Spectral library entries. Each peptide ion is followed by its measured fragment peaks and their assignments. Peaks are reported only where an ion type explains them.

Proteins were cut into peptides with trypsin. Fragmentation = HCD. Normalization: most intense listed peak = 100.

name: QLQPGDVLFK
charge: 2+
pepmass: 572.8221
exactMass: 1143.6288
mz: [147.113, 213.160, 214.155, 224.139, 225.123, 242.149, 270.109, 272.124, 276.173, 294.181, 352.198, 353.179, 369.176, 370.210, 388.222, 407.265, 443.247, 482.260, 506.333, 563.812, 621.300, 629.333, 678.384, 720.370, 775.434, 833.456, 834.458, 885.485, 886.470, 998.534]
intensity: [20, 3, 34, 25, 17, 21, 27, 2, 2, 29, 30, 14, 28, 11, 13, 21, 7, 24, 16, 15, 9, 11, 18, 14, 100, 8, 8, 10, 24, 3]
ann: ["y1", "internal VL", "a2", "b2-H2O", "b2-NH3", "b2", "internal PGD", "internal GDV", "y2-H2O", "y2", "b3-H2O", "b3-NH3", "internal PGDV", "b3", "y7^2+", "y3", "y8-H2O^2+", "internal PGDVL", "y4", "precursor-H2O^2+", "b6-H2O", "internal PGDVLF", "y6", "b7-H2O", "y7", "b8-H2O", "b8-H2O isotope", "y8-H2O", "y8-NH3", "b9"]
Est. probability: 0.99

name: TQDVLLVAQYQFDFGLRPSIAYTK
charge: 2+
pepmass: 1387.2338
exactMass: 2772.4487
mz: [215.104, 227.174, 230.114, 326.245, 328.187, 343.160, 345.141, 411.221, 416.217, 441.273, 444.210, 529.299, 539.283, 557.294, 652.365, 670.379, 769.445, 779.425, 1165.626, 1252.712, 1514.779, 1642.887, 1805.945, 1806.936, 1933.998, 2005.036, 2104.089, 2217.151]
intensity: [6, 5, 24, 7, 14, 8, 76, 7, 22, 8, 54, 8, 12, 29, 25, 46, 13, 26, 11, 61, 20, 39, 44, 54, 39, 100, 33, 26]
ann: ["internal DV", "internal LL", "b2", "internal VLL", "internal DVL", "internal QDV", "b3", "y3", "a4", "internal DVLL", "b4", "a5", "b5-H2O", "b5", "b6-H2O", "b6", "b7", "y7", "y20^2+", "y11", "y13", "y14", "y15", "y15 isotope", "y16", "y17", "y18", "y19"]
Est. probability: 0.99

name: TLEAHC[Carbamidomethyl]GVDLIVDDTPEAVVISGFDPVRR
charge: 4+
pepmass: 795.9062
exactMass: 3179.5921
mz: [175.119, 185.164, 187.108, 187.144, 199.108, 201.123, 213.160, 215.102, 215.139, 217.081, 227.102, 229.118, 231.060, 264.174, 298.139, 330.129, 332.108, 353.229, 397.208, 431.180, 483.211, 492.216, 496.276, 510.315, 514.619, 524.282, 527.341, 539.751, 548.758, 552.278, 573.324, 622.864, 623.362, 642.370, 658.380, 712.305, 722.903, 762.414, 771.425, 821.950, 840.405, 868.399, 870.450, 879.462, 916.461, 927.971, 933.492, 936.975, 977.510, 983.424, 986.511, 1043.051, 1068.511, 1078.506, 1096.508, 1128.619, 1145.647, 1209.594]
intensity: [21, 5, 3, 24, 4, 6, 3, 4, 14, 5, 8, 2, 3, 5, 9, 6, 6, 4, 9, 5, 3, 25, 6, 8, 7, 8, 95, 6, 15, 8, 5, 3, 4, 2, 16, 9, 6, 9, 72, 62, 2, 13, 10, 48, 8, 11, 6, 84, 11, 85, 100, 13, 11, 6, 89, 3, 4, 33]
ann: ["y1", "internal IV-CO", "internal VD-CO", "a2", "internal TP", "internal IS", "internal IV", "internal VD", "b2", "internal DT", "internal PE", "internal DL", "internal DD", "y4^2+", "internal PEA", "internal VDD", "internal DDT", "internal PVR", "b4-H2O", "internal VDDT", "b9-H2O^2+", "b9^2+", "internal PEAVV", "y4-NH3", "y14^3+", "a5", "y4", "b10-H2O^2+", "b10^2+", "b5", "y10^2+", "y11^2+", "y11^2+ isotope", "y5", "y12^2+", "b6", "y13^2+", "y14-H2O^2+", "y14^2+", "y15^2+", "a8", "b8", "y16-H2O^2+", "y16^2+", "y8-NH3", "y17-H2O^2+", "y8", "y17^2+", "y18-H2O^2+", "b9", "y18^2+", "y19^2+", "a10", "b10-H2O", "b10", "y10-NH3", "y10", "b11"]
Est. probability: 0.99

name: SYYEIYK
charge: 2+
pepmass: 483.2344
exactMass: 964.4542
mz: [147.112, 215.139, 223.107, 243.133, 251.102, 265.118, 292.167, 293.113, 299.139, 310.175, 327.134, 406.197, 423.259, 456.177, 534.293, 552.301, 715.365]
intensity: [13, 2, 100, 2, 9, 8, 4, 32, 3, 30, 3, 12, 11, 4, 4, 12, 35]
ann: ["y1", "internal EI-CO", "a2", "internal EI", "b2", "internal YE-CO", "y2-H2O", "internal YE", "internal YY-CO", "y2", "internal YY", "internal YEI", "y3", "internal YYE", "y4-H2O", "y4", "y5"]
Est. probability: 0.99

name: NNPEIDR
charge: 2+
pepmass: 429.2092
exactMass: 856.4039
mz: [158.092, 175.119, 199.107, 201.099, 212.066, 227.102, 229.093, 273.118, 290.145, 306.161, 309.119, 315.166, 340.187, 386.204, 403.229, 420.697, 455.213, 514.261, 532.272, 611.316, 612.300, 629.325, 743.361]
intensity: [1, 28, 6, 5, 20, 10, 12, 4, 10, 7, 3, 33, 2, 1, 25, 3, 3, 18, 29, 3, 6, 100, 3]
ann: ["y1-NH3", "y1", "internal PE-CO", "a2", "b2-NH3", "internal PE", "b2", "y2-NH3", "y2", "y5-H2O^2+", "b3-NH3", "y5^2+", "internal PEI", "y3-NH3", "y3", "precursor-NH3^2+", "internal PEID", "y4-H2O", "y4", "y5-H2O", "y5-NH3", "y5", "y6"]
Est. probability: 0.99